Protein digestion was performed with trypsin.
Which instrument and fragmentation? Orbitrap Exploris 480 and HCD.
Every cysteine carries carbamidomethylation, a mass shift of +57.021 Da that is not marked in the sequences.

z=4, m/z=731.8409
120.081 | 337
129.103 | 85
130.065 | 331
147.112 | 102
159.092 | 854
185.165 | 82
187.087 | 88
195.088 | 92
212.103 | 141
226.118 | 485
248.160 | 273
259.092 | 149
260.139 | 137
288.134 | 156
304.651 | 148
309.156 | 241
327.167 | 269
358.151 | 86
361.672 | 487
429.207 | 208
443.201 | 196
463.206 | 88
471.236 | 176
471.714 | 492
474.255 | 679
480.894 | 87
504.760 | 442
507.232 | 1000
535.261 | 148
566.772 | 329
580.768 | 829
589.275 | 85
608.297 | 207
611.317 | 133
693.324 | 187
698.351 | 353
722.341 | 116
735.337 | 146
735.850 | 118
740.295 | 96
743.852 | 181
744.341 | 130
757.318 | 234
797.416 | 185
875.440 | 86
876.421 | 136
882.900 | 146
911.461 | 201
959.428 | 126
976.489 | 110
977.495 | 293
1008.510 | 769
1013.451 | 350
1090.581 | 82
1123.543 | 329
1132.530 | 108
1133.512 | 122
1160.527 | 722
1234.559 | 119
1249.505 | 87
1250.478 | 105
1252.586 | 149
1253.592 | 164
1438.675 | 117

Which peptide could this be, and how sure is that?
HGYIHNYGAFPQTWEDPNVSHPETK
Posterior probability: 99%

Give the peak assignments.
* 147.112 = y1
* 248.160 = y2
* 474.255 = y4
* 611.317 = y5
* 698.351 = y6
* 797.416 = y7
* 911.461 = y8
* 1008.510 = y9
* 504.760 = y9++
* 1123.543 = y10
* 1252.586 = y11
* 1438.675 = y12
* 195.088 = b2
* 358.151 = b3
* 471.236 = b4
* 608.297 = b5
* 304.651 = b5++
* 722.341 = b6
* 361.672 = b6++
* 443.201 = b7++
* 471.714 = b8++
* 1013.451 = b9
* 507.232 = b9++
* 1160.527 = b10
* 580.768 = b10++
* 693.324 = b12++
* 743.852 = b13++
* 129.103 = y1-H2O
* 1234.559 = y11-H2O
* 463.206 = b8-NH3++
* 735.337 = b13-NH3++
* 1132.530 = a10
* 212.103 = int PN
* 226.118 = int PQ
* 260.139 = int TW-CO
* 288.134 = int TW
* 309.156 = int PQT-H2O
* 327.167 = int PQT
* 535.261 = int PNVSH
* 757.318 = int PQTWED
* 120.081 = F immonium
* 159.092 = W immonium
* 1253.592 = y11 isotope

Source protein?
Inorganic pyrophosphatase (IPP1, P00817, Saccharomyces cerevisiae), residues 88 to 112.

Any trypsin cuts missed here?
None were missed.

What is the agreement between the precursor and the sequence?
Against the calculated m/z of 731.8401, the error is +1.1 ppm.